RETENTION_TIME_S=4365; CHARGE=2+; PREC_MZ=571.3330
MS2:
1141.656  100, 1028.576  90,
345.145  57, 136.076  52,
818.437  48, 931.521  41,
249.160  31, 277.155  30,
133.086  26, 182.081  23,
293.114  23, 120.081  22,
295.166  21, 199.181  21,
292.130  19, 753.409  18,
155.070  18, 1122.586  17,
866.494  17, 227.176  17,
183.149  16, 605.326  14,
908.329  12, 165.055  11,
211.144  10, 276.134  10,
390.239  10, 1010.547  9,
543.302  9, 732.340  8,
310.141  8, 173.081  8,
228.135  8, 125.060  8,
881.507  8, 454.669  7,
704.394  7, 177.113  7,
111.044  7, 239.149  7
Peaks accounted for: [(605.326, "y5+"), (704.394, "y6+"), (818.437, "y7+"), (931.521, "y8+"), (1028.576, "y9+"), (211.144, "b2+"), (183.149, "a2+"), (1141.656, "precursor+")]
Likeliest peptide: LPLNVSRETL, 0.99
Precursor mass error: +1.0 ppm; Share of listed intensity explained: 37%; Backbone bonds with an ion: 5 of 9; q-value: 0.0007; From protein: Endoplasmin (HSP90B1, P14625); Position in protein: 442-451; Species: Homo sapiens; Neutral mass: 1140.651 Da; Order not fixed by the main ion series: S6-L10

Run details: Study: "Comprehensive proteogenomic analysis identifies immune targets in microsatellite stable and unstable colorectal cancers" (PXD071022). In terms of species, the sample is from Homo sapiens. The sample: material: primary tumor tissue (colon); clinical group: colorectal adenocarcinoma; extract: HLA class I peptides (W6/32 immunoprecipitation). A protease was not used on the sample before the peptides were measured. The mass spectrometer used for acquisition was Orbitrap Ascend.